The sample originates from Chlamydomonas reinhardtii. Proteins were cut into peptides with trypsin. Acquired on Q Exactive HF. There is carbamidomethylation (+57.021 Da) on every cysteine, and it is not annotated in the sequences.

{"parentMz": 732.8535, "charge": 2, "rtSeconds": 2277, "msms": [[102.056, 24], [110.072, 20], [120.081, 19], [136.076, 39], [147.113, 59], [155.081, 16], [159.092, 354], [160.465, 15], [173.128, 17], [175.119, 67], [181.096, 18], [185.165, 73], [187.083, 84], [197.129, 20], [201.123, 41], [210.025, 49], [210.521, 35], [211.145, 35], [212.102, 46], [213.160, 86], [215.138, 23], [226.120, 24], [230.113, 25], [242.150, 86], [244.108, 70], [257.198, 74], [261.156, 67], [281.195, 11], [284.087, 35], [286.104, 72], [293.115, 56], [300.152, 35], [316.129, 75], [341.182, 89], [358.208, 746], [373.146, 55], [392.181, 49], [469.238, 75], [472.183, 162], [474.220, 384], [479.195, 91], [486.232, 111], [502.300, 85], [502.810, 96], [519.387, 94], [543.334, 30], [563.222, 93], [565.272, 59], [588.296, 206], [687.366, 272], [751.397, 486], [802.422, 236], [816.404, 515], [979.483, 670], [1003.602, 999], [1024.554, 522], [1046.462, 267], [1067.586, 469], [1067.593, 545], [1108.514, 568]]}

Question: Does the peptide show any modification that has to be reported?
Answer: The answer is no.

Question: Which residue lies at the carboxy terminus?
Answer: Lysine (K).

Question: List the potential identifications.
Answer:
#1 LGWEYEVTEPNK, high

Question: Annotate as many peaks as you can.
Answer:
- 102.056: imm E
- 136.076: imm Y
- 147.113: y1
- 159.092: imm W
- 261.156: y2
- 341.182: y3-NH3
- 358.208: y3
- 392.181: int. YEV
- 469.238: y4-H2O
- 479.195: int. WEY
- 486.232: b4
- 588.296: y5
- 687.366: y6
- 816.404: y7
- 979.483: y8
- 1108.514: y9

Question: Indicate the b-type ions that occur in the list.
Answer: b4.

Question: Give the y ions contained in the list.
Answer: y1, y2, y3, y5, y6, y7, y8 and y9.

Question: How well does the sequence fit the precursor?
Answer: The expected m/z is 732.8539, making the error -0.6 ppm.